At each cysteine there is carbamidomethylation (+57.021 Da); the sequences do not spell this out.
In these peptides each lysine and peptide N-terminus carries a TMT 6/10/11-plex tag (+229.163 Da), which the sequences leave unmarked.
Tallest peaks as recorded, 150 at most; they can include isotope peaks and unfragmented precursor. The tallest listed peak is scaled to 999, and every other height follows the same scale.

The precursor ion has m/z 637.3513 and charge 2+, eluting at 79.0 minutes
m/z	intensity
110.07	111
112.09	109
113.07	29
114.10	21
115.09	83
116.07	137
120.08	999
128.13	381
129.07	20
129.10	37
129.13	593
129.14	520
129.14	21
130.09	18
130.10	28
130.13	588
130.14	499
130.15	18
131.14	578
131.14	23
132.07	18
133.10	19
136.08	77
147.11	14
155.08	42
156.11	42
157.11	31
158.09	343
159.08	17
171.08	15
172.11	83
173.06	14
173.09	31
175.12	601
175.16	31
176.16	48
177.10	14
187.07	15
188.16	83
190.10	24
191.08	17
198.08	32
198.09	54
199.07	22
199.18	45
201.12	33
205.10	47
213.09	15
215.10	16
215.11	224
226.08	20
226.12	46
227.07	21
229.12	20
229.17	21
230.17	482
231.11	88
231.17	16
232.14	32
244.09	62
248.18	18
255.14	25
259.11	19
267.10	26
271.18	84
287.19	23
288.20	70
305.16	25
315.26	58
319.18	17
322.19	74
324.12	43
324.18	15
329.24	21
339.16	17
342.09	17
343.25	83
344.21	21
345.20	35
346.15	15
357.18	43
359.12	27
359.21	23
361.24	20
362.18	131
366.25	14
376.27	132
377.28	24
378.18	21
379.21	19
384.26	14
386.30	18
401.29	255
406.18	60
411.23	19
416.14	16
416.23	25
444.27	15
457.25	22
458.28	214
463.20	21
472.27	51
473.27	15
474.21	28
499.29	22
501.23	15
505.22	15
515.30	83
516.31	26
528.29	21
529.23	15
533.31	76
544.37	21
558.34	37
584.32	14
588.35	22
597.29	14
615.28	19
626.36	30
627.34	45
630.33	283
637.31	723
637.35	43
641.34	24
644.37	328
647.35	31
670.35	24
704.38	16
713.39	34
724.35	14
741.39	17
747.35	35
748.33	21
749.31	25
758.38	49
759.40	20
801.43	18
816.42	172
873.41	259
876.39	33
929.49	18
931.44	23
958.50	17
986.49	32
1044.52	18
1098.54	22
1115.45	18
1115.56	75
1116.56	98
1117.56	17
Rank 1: LDGN[+0.9840]QDLIR
Est. probability: 99%
Next best: none
Modified residues: deamidation on N4
Matched intensity: 56%
Bond coverage: 8 of 8
Residues whose order the peaks leave open: none
Ions assigned: {"175.12": "y1", "288.20": "y2", "401.29": "y3", "516.31": "y4", "644.37": "y5", "759.40": "y6", "816.42": "y7", "931.44": "y8", "343.25": "b1", "458.28": "b2", "515.30": "b3", "630.33": "b4", "758.38": "b5", "873.41": "b6", "986.49": "b7", "157.11": "y1-H2O", "158.09": "y1-NH3", "271.18": "y2-NH3", "384.26": "y3-NH3", "499.29": "y4-NH3", "626.36": "y5-H2O", "627.34": "y5-NH3", "741.39": "y6-H2O", "315.26": "a1", "958.50": "a7", "637.35": "p++", "357.18": "int. QDL", "359.12": "int. N[+0.9840]QD", "416.14": "int. DGN[+0.9840]Q", "112.09": "R-NH3 immonium", "230.17": "cleaved tag", "128.13": "tag reporter", "129.13": "tag reporter", "129.14": "tag reporter", "129.14": "tag reporter", "130.13": "tag reporter", "130.14": "tag reporter", "130.15": "tag reporter", "131.14": "tag reporter", "131.14": "tag reporter", "231.17": "cleaved tag isotope"}

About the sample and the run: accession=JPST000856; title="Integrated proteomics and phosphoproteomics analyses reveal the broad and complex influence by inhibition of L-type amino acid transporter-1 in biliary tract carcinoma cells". The sample comes from Homo sapiens. Recorded for this sample: strain: KKU-100; material: biliary tract cancer cells; extract: whole proteome. Protein digestion was performed with trypsin. Tandem mass spectra were obtained on Q Exactive.